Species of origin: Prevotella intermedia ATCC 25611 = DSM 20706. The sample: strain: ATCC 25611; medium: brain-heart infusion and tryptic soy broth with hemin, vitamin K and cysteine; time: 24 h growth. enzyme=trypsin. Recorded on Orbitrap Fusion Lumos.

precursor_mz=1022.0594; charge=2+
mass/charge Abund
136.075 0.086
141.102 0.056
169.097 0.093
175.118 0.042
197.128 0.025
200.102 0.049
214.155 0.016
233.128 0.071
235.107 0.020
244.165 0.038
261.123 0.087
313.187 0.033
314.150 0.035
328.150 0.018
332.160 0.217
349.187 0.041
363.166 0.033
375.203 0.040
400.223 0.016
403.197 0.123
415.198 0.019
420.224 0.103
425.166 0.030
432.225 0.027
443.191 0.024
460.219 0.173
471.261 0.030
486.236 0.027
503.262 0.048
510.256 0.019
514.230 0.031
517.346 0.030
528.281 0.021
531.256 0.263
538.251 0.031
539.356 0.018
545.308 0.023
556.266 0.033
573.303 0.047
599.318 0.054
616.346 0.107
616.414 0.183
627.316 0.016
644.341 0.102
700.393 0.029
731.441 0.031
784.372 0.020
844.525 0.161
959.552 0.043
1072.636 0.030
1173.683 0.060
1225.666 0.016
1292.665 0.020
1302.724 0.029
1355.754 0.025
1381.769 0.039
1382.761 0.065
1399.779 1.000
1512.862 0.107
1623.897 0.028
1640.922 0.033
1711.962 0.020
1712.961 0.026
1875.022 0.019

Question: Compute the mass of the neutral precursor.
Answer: A neutral mass of 2042.104 Da follows from (m/z − 1.00728) × 2.

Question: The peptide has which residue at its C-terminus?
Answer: The residue is arginine (R).

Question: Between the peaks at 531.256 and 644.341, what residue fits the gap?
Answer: That is a gap of 113.085, so it matches leucine or isoleucine (L/I) (residue mass 113.084).

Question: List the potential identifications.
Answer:
* APYAQIPETLDIDVTKLR: 99%

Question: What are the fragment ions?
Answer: 175.118: y1, 517.346: y4, 616.414: y5, 731.441: y6, 844.525: y7, 959.552: y8, 1072.636: y9, 1173.683: y10, 1302.724: y11, 1399.779: y12, 700.393: y12++, 1512.862: y13, 1640.922: y14, 1711.962: y15, 1875.022: y16, 169.097: b2, 332.160: b3, 403.197: b4, 531.256: b5, 644.341: b6, 1381.769: y12-H2O, 1382.761: y12-NH3, 1623.897: y14-NH3, 314.150: b3-H2O, 514.230: b5-NH3, 627.316: b6-NH3, 141.102: a2, 375.203: a4, 503.262: a5, 616.346: a6, 200.102: AQ internal, 233.128: PY-CO internal, 235.107: YA internal, 261.123: PY internal, 313.187: AQI internal, 328.150: PET internal, 363.166: YAQ internal, 460.219: PYAQ internal, 573.303: PYAQI internal, 136.075: imm Y, 1712.961: y15 iso1

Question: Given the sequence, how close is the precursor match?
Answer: The theoretical m/z is 1022.0597, which gives an error of -0.3 ppm.

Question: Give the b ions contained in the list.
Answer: b2, b3, b4, b5 and b6.

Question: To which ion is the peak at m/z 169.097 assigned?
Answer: It is b2 at m/z 169.097: the first 2 residues (AP), charge 1+.

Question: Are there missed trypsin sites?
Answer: 1 in total, after K16.